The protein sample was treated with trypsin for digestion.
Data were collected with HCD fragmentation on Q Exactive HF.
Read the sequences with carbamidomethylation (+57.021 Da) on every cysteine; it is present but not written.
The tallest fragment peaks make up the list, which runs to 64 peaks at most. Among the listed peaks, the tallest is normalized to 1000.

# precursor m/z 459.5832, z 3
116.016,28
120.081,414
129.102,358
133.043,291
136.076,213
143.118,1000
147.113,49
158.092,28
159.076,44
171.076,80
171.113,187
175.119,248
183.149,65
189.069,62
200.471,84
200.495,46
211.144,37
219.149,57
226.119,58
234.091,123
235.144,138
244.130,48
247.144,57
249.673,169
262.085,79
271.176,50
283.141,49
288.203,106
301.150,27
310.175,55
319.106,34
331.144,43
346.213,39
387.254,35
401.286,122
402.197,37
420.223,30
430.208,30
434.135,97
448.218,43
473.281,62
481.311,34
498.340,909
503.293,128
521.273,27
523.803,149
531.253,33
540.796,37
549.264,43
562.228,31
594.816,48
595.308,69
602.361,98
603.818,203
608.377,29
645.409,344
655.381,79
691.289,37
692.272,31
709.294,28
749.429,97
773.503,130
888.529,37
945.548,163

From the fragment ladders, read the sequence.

The precursor ion at m/z 459.5832 carries charge 3+, so its neutral mass is 1375.728 Da.

y series from the C-terminal end, starting value H2O + H+ (19.018):
y1 175.119: +156.101 = R
y2 288.203: +113.084 = L/I
y3 401.286: +113.083 = L/I
y4 498.340: +97.054 = P
y5 645.409: +147.069 = F
y6 773.503: +128.094 = K
y7 888.529: +115.026 = D
y8 945.548: +57.019 = G
The gap from the last y ion to the whole peptide (MH+) is 431.19, which corresponds to residues left unassigned

b series, N-terminal residue first, counted from a proton (1.007):
b2 171.113: +170.106 = perhaps A + V, or G + L/I (order unknown)
b3 331.144: +160.031 = C(+57.02)

The complement of y 945.548 lies 101.05 from b 331.144: T

Partial sequence: [170.106 Da]CTGDKFPLLR. Read L as L or I.

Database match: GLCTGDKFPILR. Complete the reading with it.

GL weighs 170.106, for the gap of 170.106.
Total: 1375.728 Da calculated, 1375.728 Da from the precursor.

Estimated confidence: almost certain
Matched peaks: a(2) at 143.118, y(4) at 498.340, imm F at 120.081, y(5) at 645.409, imm C(cam) at 133.043, y(1) at 175.119, y(10)^2 at 603.818, b(2) at 171.113, y(4)^2 at 249.673, y(8) at 945.548, y(9)^2 at 523.803, y(6) at 773.503, int. CT-CO at 234.091, y(3) at 401.286, y(2) at 288.203, int. CTGD at 434.135, int. CT at 262.085, y(10)-NH3^2 at 595.308, int. PI-CO at 183.149, y(8)^2 at 473.281, y(2)-NH3 at 271.176, int. DK at 244.130, y(10)-H2O^2 at 594.816, int. TG at 159.076, int. GDKF at 448.218, b(3) at 331.144, int. TGDK at 402.197, y(7) at 888.529, int. PI at 211.144, y(6)^2 at 387.254, y(4)-NH3 at 481.311, int. CTG at 319.106, y(1)-NH3 at 158.092, int. GDK at 301.150